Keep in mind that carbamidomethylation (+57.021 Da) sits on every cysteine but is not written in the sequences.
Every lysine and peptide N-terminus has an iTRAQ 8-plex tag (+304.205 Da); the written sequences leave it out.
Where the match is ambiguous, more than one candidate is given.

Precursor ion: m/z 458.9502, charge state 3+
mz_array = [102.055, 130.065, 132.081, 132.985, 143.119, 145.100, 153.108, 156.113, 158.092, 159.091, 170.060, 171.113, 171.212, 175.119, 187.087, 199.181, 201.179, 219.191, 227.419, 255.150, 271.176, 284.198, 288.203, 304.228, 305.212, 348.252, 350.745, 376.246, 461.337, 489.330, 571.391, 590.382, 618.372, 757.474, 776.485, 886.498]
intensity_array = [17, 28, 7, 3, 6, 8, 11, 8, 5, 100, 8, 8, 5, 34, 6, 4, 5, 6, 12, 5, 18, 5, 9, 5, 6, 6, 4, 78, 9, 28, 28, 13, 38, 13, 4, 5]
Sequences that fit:
1. ALEWLGLIR (0.99)
Mods: only the fixed ones
Chemical formula: C58[13C]7H107N16[15N]O15
Theoretical neutral mass: 1373.8338 Da
Precursor error: -3.6 ppm
Share of listed intensity explained: 77%
Order taken from the database: L5-L7
Assigned peaks:
- 159.09: immonium W
- 376.25: b1+
- 618.37: b3+
- 175.12: y1+
- 571.39: y5+
- 489.33: b2+
- 271.18: y2-NH3+
- 102.06: immonium E
- 757.47: y6+
- 590.38: a3+
- 288.20: y2+
- 461.34: a2+
- 171.11: internal-LG
- 348.25: a1+
- 305.21: cleaved tag
- 143.12: internal-LG-CO
- 284.20: internal-LGL
- 158.09: y1-NH3+
- 886.50: y7+

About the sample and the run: Taxon: Capra hircus. Sample conditions: strain: Anhui white goat; material: ovary; itraq mix: prepubertal and pubertal ovaries. The protease here was trypsin. The data come from Q Exactive HF.